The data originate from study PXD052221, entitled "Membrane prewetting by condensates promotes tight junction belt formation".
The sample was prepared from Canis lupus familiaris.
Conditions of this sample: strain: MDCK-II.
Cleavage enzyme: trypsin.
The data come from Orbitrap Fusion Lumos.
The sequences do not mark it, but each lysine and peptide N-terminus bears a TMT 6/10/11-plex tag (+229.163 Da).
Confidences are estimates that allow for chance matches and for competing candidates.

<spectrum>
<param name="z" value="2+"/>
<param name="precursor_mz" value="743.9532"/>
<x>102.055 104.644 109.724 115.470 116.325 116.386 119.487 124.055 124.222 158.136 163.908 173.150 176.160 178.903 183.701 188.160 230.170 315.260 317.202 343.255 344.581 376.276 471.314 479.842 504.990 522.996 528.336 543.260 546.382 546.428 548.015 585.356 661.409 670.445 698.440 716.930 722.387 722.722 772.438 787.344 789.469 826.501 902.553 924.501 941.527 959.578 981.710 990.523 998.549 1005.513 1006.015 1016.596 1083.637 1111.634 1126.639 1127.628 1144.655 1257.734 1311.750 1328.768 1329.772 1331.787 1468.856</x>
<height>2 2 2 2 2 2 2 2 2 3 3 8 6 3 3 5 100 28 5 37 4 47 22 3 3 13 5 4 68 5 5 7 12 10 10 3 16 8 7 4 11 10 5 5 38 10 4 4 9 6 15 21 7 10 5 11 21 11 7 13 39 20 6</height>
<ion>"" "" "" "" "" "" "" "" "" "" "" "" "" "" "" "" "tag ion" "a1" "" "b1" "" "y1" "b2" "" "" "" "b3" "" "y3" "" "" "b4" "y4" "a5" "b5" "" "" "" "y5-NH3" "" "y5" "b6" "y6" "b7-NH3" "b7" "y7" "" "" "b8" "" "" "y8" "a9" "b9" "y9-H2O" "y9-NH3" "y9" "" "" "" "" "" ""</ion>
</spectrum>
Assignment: IQGGLQDGLK (99%)
Modified residues: only the fixed ones; Elemental formula: C60[13C]8H117N15[15N]2O19; Calculated mass: 1485.8921 Da; Backbone bonds with an ion: 9 of 9; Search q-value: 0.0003